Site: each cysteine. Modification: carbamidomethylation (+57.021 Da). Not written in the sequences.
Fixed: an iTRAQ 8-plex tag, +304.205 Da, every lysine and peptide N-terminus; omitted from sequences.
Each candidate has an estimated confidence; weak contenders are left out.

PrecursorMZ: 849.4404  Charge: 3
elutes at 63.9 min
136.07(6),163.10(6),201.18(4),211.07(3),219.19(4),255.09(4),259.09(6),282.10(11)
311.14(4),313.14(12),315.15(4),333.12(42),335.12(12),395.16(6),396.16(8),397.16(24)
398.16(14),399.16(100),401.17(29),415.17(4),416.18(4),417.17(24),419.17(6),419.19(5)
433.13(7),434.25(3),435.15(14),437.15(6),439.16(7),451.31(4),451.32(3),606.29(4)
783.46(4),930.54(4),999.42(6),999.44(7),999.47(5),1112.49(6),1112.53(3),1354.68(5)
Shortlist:
#1 DADMFDLLEYVFGFQK [fairly high]
Molecular formula: C105[13C]14H176N24[15N]2O33S
Theoretical neutral mass: 2545.3024 Da
Precursor mass error: -1.2 ppm
Matched intensity: 7%
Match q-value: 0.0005
What each peak is:
136.07(6) [imm Y],163.10(6) [n/a],201.18(4) [n/a],211.07(3) [n/a],219.19(4) [n/a],255.09(4) [n/a],259.09(6) [n/a],282.10(11) [n/a]
311.14(4) [n/a],313.14(12) [n/a],315.15(4) [n/a],333.12(42) [n/a],335.12(12) [n/a],395.16(6) [n/a],396.16(8) [n/a],397.16(24) [n/a]
398.16(14) [n/a],399.16(100) [n/a],401.17(29) [n/a],415.17(4) [n/a],416.18(4) [n/a],417.17(24) [n/a],419.17(6) [n/a],419.19(5) [n/a]
433.13(7) [n/a],434.25(3) [n/a],435.15(14) [n/a],437.15(6) [n/a],439.16(7) [n/a],451.31(4) [n/a],451.32(3) [y_1],606.29(4) [b_3]
783.46(4) [y_4],930.54(4) [y_5],999.42(6) [n/a],999.44(7) [b_6],999.47(5) [n/a],1112.49(6) [n/a],1112.53(3) [b_7],1354.68(5) [n/a]

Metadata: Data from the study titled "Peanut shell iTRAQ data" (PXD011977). Species of origin: Arachis hypogaea. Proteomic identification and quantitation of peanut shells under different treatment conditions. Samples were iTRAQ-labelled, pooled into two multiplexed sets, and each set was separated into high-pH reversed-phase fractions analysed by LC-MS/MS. Conditions of this sample: run type: fraction series; material: shell; extract: high-pH reversed-phase peptide fraction; itraq channels: mixed treatment conditions. Proteins were cut into peptides with trypsin. Instrument used: TripleTOF 5600.